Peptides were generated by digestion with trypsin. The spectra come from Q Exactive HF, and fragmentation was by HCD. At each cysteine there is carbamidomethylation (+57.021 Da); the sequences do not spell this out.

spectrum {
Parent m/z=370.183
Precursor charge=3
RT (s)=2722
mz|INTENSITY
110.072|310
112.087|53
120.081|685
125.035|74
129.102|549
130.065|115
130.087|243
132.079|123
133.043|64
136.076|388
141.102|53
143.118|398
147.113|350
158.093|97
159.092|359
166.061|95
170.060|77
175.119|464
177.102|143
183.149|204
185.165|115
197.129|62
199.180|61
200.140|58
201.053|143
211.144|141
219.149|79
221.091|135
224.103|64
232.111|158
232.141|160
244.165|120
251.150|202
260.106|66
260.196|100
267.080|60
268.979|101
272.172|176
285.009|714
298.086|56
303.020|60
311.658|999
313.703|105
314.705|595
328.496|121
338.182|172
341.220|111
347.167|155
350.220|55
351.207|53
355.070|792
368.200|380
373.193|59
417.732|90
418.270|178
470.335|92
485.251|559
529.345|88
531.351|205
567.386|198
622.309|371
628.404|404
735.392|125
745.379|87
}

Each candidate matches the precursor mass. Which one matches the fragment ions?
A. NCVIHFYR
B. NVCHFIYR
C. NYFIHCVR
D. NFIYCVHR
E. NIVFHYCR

(A)

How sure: 0.99
Peak assignments:
y(1): 175.119
y(2): 338.182
y(3): 485.251
y(4): 622.309
y(4)^2: 311.658
y(5): 735.392
y(5)^2: 368.200
y(6)^2: 417.732
y(1)-NH3: 158.093
internal VIH: 350.220
internal CVI: 373.193
immonium H: 110.072
immonium R-NH3: 112.087
immonium F: 120.081
immonium C(cam): 133.043
immonium Y: 136.076